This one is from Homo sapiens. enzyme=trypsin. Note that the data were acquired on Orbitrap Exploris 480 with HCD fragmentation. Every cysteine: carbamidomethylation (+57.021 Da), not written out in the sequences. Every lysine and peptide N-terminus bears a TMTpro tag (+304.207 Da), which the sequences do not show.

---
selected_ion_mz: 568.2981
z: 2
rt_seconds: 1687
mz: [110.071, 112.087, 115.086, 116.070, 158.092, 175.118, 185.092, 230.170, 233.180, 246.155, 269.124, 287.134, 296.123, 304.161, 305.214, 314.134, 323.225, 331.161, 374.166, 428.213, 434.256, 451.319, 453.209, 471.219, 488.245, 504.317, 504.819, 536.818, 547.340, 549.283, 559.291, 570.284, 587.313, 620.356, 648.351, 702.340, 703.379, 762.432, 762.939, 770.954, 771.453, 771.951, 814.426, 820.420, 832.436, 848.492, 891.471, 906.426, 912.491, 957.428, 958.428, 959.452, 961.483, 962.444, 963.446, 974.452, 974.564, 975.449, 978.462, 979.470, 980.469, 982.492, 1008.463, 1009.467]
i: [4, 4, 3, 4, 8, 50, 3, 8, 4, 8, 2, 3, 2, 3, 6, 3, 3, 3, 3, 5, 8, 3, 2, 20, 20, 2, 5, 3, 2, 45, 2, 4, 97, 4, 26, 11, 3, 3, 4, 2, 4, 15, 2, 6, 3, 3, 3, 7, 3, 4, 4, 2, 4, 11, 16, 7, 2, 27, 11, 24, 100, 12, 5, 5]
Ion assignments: y1 +R = 175.118 | y2 +E = 304.161 | y4 +PS = 488.245 | y5 +V = 587.313 | y6 +D = 702.340 | b1 +E = 434.256 | b2 +D = 549.283 | b3 +V = 648.351 | b5 +PS = 832.436 | b6 +E = 961.483 | y1-NH3 = 158.092 | y2-NH3 = 287.134 | y3-NH3 = 374.166 | y4-NH3 = 471.219 | y5-NH3 = 570.284 | b5-H2O = 814.426 | a3 = 620.356 | precursor-H2O^2+ = 559.291 | PS internal = 185.092 | PSE-H2O internal = 296.123 | PSE internal = 314.134 | imm R-NH3 = 112.087 | intact tag = 305.214
Assignment: EDVPSER
Conf.: 98%
Modified residues: only the fixed ones
Calculated mass: 1134.5842 Da
Precursor mass error: -2.2 ppm
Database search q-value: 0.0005
Protein match: Alpha-S1-casein (CSN1S1, P02662)
Location: 99-105
Neutral mass: 1134.582 Da
Order not fixed by the main ion series: P4-S5